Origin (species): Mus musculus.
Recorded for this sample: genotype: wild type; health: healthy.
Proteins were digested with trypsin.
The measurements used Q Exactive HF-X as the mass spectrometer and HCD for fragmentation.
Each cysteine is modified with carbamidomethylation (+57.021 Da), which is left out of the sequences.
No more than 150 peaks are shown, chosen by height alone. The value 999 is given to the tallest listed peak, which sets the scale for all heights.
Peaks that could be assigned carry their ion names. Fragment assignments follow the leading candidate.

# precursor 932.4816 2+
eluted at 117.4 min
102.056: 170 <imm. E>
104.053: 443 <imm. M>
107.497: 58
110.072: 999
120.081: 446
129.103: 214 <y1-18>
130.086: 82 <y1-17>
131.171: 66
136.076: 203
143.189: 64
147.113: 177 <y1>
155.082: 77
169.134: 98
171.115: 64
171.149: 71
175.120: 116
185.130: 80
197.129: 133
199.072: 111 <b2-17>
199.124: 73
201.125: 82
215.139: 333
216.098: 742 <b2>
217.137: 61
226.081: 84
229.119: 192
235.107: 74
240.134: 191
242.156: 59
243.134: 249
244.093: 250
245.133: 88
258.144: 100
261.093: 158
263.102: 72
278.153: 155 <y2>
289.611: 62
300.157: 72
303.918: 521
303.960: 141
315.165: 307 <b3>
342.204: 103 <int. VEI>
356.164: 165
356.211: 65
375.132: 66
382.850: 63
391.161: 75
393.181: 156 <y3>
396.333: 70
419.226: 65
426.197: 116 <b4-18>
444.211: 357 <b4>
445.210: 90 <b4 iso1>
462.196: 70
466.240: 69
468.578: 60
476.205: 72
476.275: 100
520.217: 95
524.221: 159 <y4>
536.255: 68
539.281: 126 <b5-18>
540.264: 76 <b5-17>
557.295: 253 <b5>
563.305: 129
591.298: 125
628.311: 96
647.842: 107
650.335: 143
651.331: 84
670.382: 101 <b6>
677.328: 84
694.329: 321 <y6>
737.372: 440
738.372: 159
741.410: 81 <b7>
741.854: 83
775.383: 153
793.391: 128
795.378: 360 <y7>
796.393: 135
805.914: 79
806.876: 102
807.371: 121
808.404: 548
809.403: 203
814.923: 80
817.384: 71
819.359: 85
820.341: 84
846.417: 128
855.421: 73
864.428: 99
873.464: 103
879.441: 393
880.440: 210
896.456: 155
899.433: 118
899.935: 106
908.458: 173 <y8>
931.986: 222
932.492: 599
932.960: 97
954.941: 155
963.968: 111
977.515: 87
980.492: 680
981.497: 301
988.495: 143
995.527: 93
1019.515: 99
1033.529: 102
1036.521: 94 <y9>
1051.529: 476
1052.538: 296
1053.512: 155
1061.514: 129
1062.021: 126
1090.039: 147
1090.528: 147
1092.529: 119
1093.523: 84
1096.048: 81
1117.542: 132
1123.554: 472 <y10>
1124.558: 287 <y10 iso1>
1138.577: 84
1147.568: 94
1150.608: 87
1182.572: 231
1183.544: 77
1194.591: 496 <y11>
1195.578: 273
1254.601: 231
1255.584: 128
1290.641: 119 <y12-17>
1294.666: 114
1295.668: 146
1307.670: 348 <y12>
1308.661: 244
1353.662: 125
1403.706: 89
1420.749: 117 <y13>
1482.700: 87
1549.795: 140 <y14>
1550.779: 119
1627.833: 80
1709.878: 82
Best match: SQVEILASQLTGLMDMK
Certainty: 0.99
Runners-up: none
PTMs: none | Mass error: +0.3 ppm | Intensity explained: 28% | Taxon: Mus musculus